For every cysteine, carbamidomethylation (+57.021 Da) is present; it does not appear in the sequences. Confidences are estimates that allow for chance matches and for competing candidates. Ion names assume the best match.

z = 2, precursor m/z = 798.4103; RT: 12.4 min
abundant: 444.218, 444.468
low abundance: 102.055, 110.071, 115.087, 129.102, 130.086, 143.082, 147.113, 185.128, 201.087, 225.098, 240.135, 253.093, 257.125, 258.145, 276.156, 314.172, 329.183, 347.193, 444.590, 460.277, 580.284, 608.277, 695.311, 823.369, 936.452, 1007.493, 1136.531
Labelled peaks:
| m/z | ion |
|---|---|
| 147.113 | y1 |
| 276.156 | y2 |
| 347.193 | y3 |
| 460.277 | y4 |
| 143.082 | b2 |
| 257.125 | b4 |
| 608.277 | b7 |
| 695.311 | b8 |
| 823.369 | b9 |
| 936.452 | b10 |
| 1007.493 | b11 |
| 1136.531 | b12 |
| 129.102 | y1-H2O |
| 130.086 | y1-NH3 |
| 258.145 | y2-H2O |
| 329.183 | y3-H2O |
| 115.087 | a2 |
| 580.284 | a7 |
| 102.055 | E immonium |
| 110.071 | H immonium |
Top hit: AAGGVDHSQLAELAEK
Reliability: 90%
Error: +6.9 ppm
Intensity explained: 18%
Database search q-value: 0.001
Observed mass: 1594.806 Da
Cleavage: one end was not made by the enzyme
Residues whose order the peaks leave open: V5-H7

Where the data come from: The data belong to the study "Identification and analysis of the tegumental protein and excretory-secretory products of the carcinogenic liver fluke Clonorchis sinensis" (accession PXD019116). The study's record names Rattus norvegicus and Clonorchis sinensis. Digestion: trypsin. Data were collected on LTQ Orbitrap Elite.